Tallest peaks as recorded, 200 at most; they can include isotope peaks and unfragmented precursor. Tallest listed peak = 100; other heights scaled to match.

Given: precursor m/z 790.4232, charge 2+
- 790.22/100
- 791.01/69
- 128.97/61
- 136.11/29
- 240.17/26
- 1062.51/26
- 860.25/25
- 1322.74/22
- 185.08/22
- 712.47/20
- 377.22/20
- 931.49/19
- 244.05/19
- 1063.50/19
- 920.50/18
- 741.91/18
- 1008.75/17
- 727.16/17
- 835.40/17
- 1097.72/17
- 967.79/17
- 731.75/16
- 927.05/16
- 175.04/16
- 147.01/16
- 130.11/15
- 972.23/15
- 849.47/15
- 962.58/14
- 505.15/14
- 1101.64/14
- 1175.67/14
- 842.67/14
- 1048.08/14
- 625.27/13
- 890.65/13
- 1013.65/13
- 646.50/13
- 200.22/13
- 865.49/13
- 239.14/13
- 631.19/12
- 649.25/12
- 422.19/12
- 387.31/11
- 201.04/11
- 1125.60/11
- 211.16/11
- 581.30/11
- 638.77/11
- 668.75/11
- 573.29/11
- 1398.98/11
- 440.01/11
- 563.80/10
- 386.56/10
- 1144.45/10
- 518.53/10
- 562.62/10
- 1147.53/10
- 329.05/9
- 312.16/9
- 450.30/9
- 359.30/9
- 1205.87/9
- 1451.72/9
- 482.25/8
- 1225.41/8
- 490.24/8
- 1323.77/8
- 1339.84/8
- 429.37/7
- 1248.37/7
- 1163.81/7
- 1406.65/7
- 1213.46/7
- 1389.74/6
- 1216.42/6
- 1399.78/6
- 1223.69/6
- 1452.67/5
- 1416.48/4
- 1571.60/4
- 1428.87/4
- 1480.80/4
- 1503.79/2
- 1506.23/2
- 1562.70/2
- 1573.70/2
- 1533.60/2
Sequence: KEFIMAELLQTEK
Assignment confidence: tentative
Lower-ranked matches: KEFIMAELIQTEK (tentative)
The sequence fits with Ile and with Leu.
Fragment ions under the best match:
y1: 147.01
y4: 505.15
y7: 860.25
y8: 931.49
y9: 1062.51
y10: 1175.67
y11: 1322.74
y12: 1451.72
b4: 518.53
b5: 649.25
b7: 849.47
b8: 962.58
y1-H2O: 128.97
b2-H2O: 240.17
b3-H2O: 387.31
b5-H2O: 631.19
b12-NH3: 1416.48
a4: 490.24
y3 or a3: 377.22
y9 iso1: 1063.50
y11 iso1: 1323.77
y12 iso1: 1452.67

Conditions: The sample was sourced from Mus musculus. Experimental condition: strain: Swiss; material: brain synaptic membrane fraction; time: postnatal day 15. The peptides come from proteins digested with trypsin. Instrument and fragmentation method: Orbitrap Fusion, HCD. Fragment m/z values are accurate only to about 0.5.